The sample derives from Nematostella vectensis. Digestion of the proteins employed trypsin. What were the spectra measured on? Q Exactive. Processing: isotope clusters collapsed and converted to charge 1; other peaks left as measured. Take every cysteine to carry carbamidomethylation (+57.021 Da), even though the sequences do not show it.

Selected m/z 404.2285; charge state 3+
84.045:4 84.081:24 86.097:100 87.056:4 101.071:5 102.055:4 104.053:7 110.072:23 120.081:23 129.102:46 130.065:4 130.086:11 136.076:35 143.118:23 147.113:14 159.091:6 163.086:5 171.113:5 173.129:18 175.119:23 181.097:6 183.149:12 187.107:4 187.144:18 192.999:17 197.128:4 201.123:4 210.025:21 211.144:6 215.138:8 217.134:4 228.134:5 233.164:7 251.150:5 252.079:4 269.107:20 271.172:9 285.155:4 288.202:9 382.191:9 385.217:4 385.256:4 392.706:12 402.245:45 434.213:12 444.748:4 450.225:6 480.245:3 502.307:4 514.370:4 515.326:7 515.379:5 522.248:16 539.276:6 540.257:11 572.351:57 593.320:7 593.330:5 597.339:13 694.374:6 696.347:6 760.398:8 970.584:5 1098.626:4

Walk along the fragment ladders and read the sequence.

The precursor ion (m/z 404.2285, charge 3+) has a neutral mass of 1209.664 Da.

The y series goes from the C-terminus, and its starting value is water plus a proton (19.018):
y1 175.119: +156.101 = R
y2 288.202: +113.083 = L/I
y3 402.245: +114.043 = N
y4 515.326: +113.081 = L/I
y5 572.351: +57.025 = G
Whole peptide (MH+) minus the last y ion: 638.32 = unidentified residues

With a proton (1.007) as the starting point, the b ladder from the N-terminus reads:
b2 269.107: +268.100 = perhaps H + M (order unknown)
b3 382.191: +113.084 = L/I
b5 540.257: +158.066 = perhaps A + S, or G + T (order unknown)
b 696.347: +156.090 = perhaps R, or G + V (order unknown)

Given the precursor mass, the b ion at 540.257 and the y ion at 572.351 break bonds that are 99.07 apart: V

Together the steps give [268.100]L[158.066]VGLNLR, with each open stretch written as its mass. Leu and Ile weigh the same, so both are written L.

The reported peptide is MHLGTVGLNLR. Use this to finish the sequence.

268.100 = MH (calculated 268.099)
158.066 = GT (calculated 158.069)
Its calculated mass is 1209.665 Da, and the precursor gives 1209.664.

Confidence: 0.99
Peak labels:
immonium L/I: 86.097
y5: 572.351
y3: 402.245
internal LG-28: 143.118
immonium H: 110.072
y1: 175.119
b2: 269.107
internal TV-28: 173.129
b5-18: 522.248
b5: 540.257
y2-17: 271.172
b3: 382.191
y2: 288.202
immonium M: 104.053
y4: 515.326
b7: 696.347
internal HL: 251.150
internal LG: 171.113
internal LN: 228.134
y3-17: 385.217
internal TV: 201.123
internal GLN: 285.155
immonium N: 87.056